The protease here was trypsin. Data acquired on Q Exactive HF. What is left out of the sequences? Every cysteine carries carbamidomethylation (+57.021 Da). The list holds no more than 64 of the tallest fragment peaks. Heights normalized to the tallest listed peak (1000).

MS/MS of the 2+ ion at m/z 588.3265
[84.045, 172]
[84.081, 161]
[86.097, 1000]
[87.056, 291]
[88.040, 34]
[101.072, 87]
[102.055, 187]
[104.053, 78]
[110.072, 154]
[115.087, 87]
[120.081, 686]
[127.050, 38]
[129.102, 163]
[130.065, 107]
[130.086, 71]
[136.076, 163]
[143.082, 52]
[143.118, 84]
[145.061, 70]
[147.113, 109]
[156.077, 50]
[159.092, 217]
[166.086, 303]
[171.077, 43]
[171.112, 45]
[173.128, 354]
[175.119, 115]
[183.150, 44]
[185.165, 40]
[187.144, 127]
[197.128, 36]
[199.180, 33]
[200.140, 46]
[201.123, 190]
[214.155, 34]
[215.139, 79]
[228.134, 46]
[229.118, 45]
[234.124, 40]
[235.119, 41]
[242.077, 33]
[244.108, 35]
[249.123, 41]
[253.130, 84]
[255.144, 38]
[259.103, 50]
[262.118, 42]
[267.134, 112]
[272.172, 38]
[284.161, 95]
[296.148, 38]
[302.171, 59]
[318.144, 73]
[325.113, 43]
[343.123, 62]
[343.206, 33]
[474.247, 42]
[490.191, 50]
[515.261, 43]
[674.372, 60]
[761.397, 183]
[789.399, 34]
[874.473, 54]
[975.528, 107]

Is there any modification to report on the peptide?
No, none to report.

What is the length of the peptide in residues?
Peptide length = 11 residues.

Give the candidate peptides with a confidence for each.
{"SITLSSLMAPR": "99%"}

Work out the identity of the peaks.
immonium L/I 86.097; immonium M 104.053; a2 173.128; y1 175.119; b2 201.123; y2-NH3 255.144; y2 272.172; b3-H2O 284.161; b3 302.171; y3 343.206; y4 474.247; y7 761.397; y8 874.473; y9 975.528

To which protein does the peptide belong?
Ribonuclease (LOC100782692, I1KP14), residues 42 to 52; it is shared, with other genes numbering 1.

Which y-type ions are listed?
y1, y2, y3, y4, y7, y8 and y9.

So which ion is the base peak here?
For m/z 86.097, the assignment is immonium L/I: the immonium ion of leucine or isoleucine.